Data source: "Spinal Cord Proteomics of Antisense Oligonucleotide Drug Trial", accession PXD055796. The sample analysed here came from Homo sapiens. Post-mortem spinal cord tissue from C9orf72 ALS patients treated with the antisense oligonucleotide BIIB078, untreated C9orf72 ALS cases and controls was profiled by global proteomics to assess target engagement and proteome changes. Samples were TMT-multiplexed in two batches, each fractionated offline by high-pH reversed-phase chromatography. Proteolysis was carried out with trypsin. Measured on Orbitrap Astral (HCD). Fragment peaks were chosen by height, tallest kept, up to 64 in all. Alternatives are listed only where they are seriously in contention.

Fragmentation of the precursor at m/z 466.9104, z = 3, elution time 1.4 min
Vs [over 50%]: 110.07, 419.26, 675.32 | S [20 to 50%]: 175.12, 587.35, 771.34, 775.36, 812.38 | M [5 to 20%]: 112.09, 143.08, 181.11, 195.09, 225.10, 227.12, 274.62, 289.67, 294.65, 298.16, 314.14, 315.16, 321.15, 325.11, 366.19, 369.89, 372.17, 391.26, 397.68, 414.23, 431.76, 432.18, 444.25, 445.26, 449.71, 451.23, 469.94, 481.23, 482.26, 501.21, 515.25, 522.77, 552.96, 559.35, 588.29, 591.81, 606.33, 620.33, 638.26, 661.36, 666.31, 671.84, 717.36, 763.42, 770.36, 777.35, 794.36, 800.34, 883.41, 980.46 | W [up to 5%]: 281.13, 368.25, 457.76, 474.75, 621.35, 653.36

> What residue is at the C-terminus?
Arginine, i.e. R.

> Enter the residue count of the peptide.
Residues: 9.

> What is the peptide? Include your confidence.
[TMTpro]-NPAHSHFER (very strong)

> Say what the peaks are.
110.07: imm. H
112.09: imm. R-NH3
175.12: y1
225.10: int. HS
294.65: y4²⁺
372.17: int. SHF
391.26: a1
397.68: y6-H2O²⁺
419.26: b1
451.23: y3
474.75: b6²⁺
501.21: int. SHFE
559.35: a3
587.35: b3
588.29: y4
675.32: y5
794.36: y6-H2O
812.38: y6
883.41: y7
980.46: y8

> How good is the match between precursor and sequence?
With a calculated m/z of 466.9114, the error comes to -2.2 ppm.

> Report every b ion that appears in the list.
b1, b3 and b6.

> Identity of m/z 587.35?
Ion: b3. m/z: 587.35. Corresponds to the first 3 residues (NPA), charge 1+.

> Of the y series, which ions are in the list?
y1, y3, y4, y5, y6, y7 and y8.